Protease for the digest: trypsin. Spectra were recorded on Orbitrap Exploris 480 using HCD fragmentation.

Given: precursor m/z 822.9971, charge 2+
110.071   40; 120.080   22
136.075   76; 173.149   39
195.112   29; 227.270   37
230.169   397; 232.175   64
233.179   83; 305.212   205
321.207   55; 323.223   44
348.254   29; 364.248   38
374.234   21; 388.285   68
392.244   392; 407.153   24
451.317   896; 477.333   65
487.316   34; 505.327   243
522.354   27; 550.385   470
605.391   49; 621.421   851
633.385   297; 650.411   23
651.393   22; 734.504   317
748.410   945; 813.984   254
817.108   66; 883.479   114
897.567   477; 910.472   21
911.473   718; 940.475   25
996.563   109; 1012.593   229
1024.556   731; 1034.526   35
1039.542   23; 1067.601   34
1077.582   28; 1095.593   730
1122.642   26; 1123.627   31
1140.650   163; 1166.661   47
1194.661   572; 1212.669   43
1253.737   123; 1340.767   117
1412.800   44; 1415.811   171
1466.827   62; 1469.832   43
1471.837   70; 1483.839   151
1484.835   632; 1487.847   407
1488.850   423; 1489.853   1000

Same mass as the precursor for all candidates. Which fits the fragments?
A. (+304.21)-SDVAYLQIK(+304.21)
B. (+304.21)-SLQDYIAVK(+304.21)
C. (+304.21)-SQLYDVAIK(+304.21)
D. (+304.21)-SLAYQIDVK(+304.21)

Final answer: B, (+304.21)-SLQDYIAVK(+304.21).

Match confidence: 99%
Explained peaks: 451.32: y1, 550.39: y2, 621.42: y3, 734.50: y4, 897.57: y5, 1012.59: y6, 1140.65: y7, 1253.74: y8, 392.24: b1, 505.33: b2, 633.39: b3, 748.41: b4, 911.47: b5, 1024.56: b6, 1095.59: b7, 1194.66: b8, 1122.64: y7-H2O, 1123.63: y7-NH3, 487.32: b2-H2O, 1077.58: b7-H2O, 364.25: a1, 477.33: a2, 605.39: a3, 883.48: a5, 996.56: a6, 1067.60: a7, 1166.66: a8, 813.98: parent-H2O^2, 407.15: internal-QDY, 136.08: Imm-Y, 305.21: whole tag